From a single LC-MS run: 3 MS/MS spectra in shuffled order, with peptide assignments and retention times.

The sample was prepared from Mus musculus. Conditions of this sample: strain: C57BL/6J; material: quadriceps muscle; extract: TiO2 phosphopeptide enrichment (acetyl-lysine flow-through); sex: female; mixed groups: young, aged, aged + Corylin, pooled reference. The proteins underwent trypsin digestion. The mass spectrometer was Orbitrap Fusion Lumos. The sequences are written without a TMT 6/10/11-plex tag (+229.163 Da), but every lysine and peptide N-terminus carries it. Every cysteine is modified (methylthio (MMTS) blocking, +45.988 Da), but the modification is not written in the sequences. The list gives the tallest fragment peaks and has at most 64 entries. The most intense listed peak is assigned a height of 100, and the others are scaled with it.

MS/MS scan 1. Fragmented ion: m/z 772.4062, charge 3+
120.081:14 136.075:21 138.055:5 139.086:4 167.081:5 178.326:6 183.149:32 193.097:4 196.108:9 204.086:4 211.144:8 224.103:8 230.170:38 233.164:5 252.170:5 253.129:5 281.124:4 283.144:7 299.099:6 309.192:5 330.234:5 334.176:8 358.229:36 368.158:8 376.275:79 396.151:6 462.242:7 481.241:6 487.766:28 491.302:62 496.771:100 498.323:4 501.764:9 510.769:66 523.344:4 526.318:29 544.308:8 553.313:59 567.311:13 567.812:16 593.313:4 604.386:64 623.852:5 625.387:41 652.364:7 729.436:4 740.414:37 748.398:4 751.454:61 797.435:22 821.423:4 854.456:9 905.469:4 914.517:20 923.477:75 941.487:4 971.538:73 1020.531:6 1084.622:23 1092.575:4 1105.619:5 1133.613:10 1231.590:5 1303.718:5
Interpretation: QPAVDGGS[+79.9663]PILGYFIDK
Match confidence: 99%
Fragment ions: 376.275 [y1], 923.477 [b8-H3PO4], 971.538 [y6], 604.386 [y3], 491.302 [y2], 751.454 [y4], 625.387 [b4], 230.170 [intact tag], 740.414 [b5], 358.229 [b1], 183.149 [int PI-CO], 526.318 [b3], 1084.622 [y7], 797.435 [b6], 136.075 [imm(Y)], 914.517 [y5], 120.081 [imm(F)], 1133.613 [b10-H3PO4], 854.456 [b7], 211.144 [int PI], 368.158 [int GYF], 334.176 [int LGY], 481.241 [int LGYF], 1020.531 [b9-H3PO4], 1303.718 [b12-H3PO4], 330.234 [a1], 1231.590 [b10], 498.323 [a3]
RT (min): 76.7

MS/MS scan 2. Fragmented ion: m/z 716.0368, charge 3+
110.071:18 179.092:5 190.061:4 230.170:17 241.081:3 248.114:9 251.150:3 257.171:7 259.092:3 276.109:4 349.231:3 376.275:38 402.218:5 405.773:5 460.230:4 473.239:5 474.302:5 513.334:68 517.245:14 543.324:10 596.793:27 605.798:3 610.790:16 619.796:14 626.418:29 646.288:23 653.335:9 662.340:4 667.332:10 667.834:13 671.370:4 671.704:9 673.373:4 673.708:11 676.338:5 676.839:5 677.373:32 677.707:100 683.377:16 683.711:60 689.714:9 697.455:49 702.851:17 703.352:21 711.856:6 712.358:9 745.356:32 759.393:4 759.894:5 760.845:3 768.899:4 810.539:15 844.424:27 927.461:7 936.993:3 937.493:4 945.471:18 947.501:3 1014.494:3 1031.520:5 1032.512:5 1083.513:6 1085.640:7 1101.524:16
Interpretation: GDDEVVTSS[+79.9663]HLAIHK
Match confidence: 85%
Lower-ranked matches: GDDEVVTS[+79.9663]SHLAIHK (confidence 15%)
Fragment ions (first sequence): 513.334 [y2], 697.455 [y4], 376.275 [y1], 745.356 [b5], 626.418 [y3], 844.424 [b6], 646.288 [b4], 110.071 [imm(H)], 945.471 [b7], 230.170 [intact tag], 683.377 [precursor-H3PO4^3], 1101.524 [b9-H3PO4], 810.539 [y5], 619.796 [b10-H3PO4^2], 517.245 [b3], 712.358 [b12-H3PO4^2 13C], 257.171 [y2^2], 927.461 [b7-H2O], 711.856 [b12-H3PO4^2], 676.839 [b11-H3PO4^2 13C], 676.338 [b11-H3PO4^2], 405.773 [y5^2], 402.218 [b2], 1032.512 [b8], 474.302 [y6^2], 1014.494 [b8-H2O], 251.150 [int HL], 349.231 [y4^2], 760.845 [b12^2]
RT (min): 43.6

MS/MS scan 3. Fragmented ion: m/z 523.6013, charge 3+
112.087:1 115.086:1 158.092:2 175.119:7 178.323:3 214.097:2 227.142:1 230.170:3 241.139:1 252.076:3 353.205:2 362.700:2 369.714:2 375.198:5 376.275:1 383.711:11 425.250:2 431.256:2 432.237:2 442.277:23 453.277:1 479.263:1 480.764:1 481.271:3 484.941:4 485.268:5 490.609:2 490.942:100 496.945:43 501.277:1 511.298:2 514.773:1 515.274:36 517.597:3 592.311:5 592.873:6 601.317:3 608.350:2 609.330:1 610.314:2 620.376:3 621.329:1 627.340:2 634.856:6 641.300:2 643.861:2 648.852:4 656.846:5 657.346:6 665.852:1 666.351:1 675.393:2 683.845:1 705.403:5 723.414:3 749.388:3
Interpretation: GGHERPPS[+79.9663]PGLR
Match confidence: 99%
Fragment ions: 490.942 [precursor-H3PO4^3], 515.274 [b8-H3PO4^2], 442.277 [y4], 383.711 [b5^2], 175.119 [y1], 705.403 [y7-H3PO4], 375.198 [b5-NH3^2], 648.852 [b11-H3PO4^2], 230.170 [intact tag], 517.597 [precursor-H2O^3], 481.271 [b3], 749.388 [b5-NH3], 608.350 [y6-H3PO4], 610.314 [b4], 353.205 [y7-H3PO4^2], 425.250 [y4-NH3], 432.237 [b6^2], 511.298 [y5-H3PO4], 431.256 [y8-H3PO4^2], 158.092 [y1-NH3], 641.300 [b10^2], 112.087 [imm(R-NH3)], 241.139 [b3^2], 453.277 [a3], 480.764 [b7^2]
RT (min): 19.6